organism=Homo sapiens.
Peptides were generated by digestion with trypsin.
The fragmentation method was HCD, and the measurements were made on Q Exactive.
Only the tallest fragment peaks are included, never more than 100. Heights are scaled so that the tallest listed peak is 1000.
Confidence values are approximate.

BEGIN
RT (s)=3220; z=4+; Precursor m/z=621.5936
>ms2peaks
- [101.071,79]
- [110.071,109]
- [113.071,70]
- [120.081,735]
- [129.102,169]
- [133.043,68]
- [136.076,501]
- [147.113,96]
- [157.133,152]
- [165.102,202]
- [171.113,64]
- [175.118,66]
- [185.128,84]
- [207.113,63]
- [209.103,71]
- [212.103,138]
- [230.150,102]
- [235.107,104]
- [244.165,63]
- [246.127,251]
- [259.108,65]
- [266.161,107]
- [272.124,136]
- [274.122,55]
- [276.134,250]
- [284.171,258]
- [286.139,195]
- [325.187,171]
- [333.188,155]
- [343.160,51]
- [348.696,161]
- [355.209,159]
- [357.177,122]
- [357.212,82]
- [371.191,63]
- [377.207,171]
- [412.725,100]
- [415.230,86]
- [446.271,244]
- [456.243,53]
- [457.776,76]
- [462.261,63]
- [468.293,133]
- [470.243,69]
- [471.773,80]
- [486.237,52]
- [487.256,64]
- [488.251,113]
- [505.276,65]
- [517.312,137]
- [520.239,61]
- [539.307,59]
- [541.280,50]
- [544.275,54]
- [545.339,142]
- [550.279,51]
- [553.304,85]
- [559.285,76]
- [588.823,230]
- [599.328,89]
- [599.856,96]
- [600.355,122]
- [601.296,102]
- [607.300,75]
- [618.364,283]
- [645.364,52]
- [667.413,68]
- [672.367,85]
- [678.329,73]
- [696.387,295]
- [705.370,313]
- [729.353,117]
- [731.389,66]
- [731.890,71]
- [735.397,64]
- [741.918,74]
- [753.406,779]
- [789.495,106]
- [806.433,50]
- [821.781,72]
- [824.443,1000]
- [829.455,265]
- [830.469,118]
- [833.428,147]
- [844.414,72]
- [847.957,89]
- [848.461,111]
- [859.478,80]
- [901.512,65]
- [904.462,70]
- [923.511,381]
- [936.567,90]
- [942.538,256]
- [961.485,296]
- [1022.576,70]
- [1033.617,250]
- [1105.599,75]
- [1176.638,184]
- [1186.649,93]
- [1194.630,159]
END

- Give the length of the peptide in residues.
  It contains 23 residues.

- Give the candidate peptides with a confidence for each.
  FQTKIPNIYAIGDVVAGPMLAHK
Confidence: 99%

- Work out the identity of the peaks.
  Imm-Q 101.071; Imm-H 110.071; Imm-F 120.081; y1-H2O 129.102; Imm-Y 136.076; y1 147.113; internal-AI-CO 157.133; internal-IG 171.113; internal-AI 185.128; internal-YA-CO 207.113; internal-AH 209.103; internal-PN 212.103; internal-TK 230.150; internal-YA 235.107; b2-NH3 259.108; y2-H2O 266.161; internal-GDV 272.124; b2 276.134; y2 284.171; internal-IGD 286.139; internal-IPN 325.187; y6 2+ 348.696; y3 355.209; internal-AIGD 357.177; internal-GDVV 371.191; y7 2+ 377.207; y8 2+ 412.725; b7 2+ 415.230; y9 2+ 462.261; y4 468.293; b8 2+ 471.773; b4-NH3 488.251; b4 505.276; internal-PMLAH 550.279; b9 2+ 553.304; internal-PNIYA 559.285; b10 2+ 588.823; y5 599.328; b5-H2O 600.355; b5 618.364; b11 2+ 645.364; internal-PNIYAI 672.367; y6 696.387; b13 2+ 731.389; b13 2+ isotope 731.890; y7 753.406; y8 824.443; b7 829.455; y9 923.511; b8 942.538; y10 1022.576; b9 1105.599; b10 1176.638; y12 1194.630
Another precursor seems to contribute: GMTTLLSSLGAQC(+57.02)VIASR, 3+, precursor 622.33. Ions: y1 175.118; y3 333.188; y4 446.271; y5 545.339; y6 705.370; y7 833.428; y8 904.462; y9 961.485